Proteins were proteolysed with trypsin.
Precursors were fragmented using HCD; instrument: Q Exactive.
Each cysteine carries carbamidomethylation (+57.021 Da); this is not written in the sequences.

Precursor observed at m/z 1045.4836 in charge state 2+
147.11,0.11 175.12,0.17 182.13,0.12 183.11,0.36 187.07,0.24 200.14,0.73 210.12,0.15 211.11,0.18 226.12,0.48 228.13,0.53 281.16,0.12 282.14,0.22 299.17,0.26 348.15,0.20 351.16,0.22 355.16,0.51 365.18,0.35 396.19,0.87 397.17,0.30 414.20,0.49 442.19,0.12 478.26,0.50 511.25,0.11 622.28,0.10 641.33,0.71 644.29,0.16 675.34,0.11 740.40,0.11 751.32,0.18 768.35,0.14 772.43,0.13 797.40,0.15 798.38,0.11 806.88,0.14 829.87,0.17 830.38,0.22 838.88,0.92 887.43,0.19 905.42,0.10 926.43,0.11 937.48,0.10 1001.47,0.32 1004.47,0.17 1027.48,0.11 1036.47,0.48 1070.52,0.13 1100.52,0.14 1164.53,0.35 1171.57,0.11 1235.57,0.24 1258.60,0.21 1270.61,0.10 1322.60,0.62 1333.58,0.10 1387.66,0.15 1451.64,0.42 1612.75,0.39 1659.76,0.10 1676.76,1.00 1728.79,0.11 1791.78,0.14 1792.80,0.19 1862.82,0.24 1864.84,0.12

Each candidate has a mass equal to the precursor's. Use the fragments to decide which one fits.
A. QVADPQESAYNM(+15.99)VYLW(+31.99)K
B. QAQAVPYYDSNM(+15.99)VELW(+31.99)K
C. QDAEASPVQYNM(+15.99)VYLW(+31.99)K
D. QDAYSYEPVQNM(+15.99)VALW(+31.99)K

It is A, QVADPQESAYNM(+15.99)VYLW(+31.99)K.

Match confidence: 90%
Marked peaks:
mz,ion
1676.76,y13
838.88,y13^2
396.19,b4-H2O
200.14,a2
641.33,y4
1322.60,y10
228.13,b2
355.16,int PQE
478.26,y3
414.20,b4
1036.47,precursor-H2O^2
226.12,int PQ
1451.64,y11
1612.75,y13-CH4SO
365.18,y2
1164.53,y8
1001.47,y7
397.17,b4-NH3
299.17,b3
1862.82,y15
1235.57,y9
187.07,int AD
830.38,y13-NH3^2
282.14,b3-NH3
1258.60,y10-CH4SO
348.15,y2-NH3
1792.80,y14 isotope
887.43,y6
751.32,b7-NH3
211.11,b2-NH3
829.87,y13-H2O^2
210.12,b2-H2O
1791.78,y14
806.88,y13-CH4SO^2
768.35,b7
442.19,int PQES
281.16,b3-H2O
926.43,b9
511.25,b5
740.40,y5
1171.57,y9-CH4SO
147.11,y1
622.28,b6-NH3
937.48,y7-CH4SO